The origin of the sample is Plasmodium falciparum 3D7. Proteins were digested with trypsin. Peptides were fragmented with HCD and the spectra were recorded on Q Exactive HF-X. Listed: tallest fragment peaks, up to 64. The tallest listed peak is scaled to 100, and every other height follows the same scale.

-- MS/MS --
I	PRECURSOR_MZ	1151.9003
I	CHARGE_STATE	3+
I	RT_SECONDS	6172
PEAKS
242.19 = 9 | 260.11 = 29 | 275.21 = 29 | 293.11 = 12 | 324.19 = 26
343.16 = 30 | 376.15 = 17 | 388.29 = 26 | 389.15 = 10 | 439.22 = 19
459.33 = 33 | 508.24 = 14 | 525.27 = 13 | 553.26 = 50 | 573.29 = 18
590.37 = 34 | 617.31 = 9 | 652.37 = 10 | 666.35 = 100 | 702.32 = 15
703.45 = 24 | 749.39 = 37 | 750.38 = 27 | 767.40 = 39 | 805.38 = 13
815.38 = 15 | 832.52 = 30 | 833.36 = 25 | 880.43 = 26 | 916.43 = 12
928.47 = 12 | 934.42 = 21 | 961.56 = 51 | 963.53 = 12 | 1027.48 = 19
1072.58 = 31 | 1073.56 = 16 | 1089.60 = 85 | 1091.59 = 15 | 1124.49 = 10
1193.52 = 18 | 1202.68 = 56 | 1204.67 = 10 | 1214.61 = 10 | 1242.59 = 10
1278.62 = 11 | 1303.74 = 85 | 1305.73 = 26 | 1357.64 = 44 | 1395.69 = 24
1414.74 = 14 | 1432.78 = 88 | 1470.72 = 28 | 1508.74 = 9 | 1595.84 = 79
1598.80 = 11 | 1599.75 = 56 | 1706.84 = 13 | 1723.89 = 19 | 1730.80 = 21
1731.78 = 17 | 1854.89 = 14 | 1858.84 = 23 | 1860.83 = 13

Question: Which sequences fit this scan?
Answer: (-17.03)-QVLDNLTMEKSDLEMQYETLQEELMALKK 0.99

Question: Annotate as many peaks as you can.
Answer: 242.19 internal LK, 260.11 internal MQ, 275.21 y2, 293.11 internal YE, 324.19 b3, 343.16 internal LDN, 388.29 y3, 389.15 internal EMQ, 439.22 b4, 459.33 y4, 525.27 a5, 553.26 b5, 590.37 y5, 652.37 y11(2+), 666.35 b6, 703.45 y6, 749.39 b7-H2O, 750.38 b7-NH3, 767.40 b7, 880.43 b8-H2O, 1027.48 b9, 1072.58 y9-NH3, 1089.60 y9, 1202.68 y10, 1214.61 a11, 1242.59 b11, 1278.62 y21(2+), 1303.74 y11, 1357.64 b12, 1414.74 y12-H2O, 1432.78 y12, 1470.72 b13, 1595.84 y13, 1599.75 b14, 1723.89 y14, 1730.80 b15, 1858.84 b16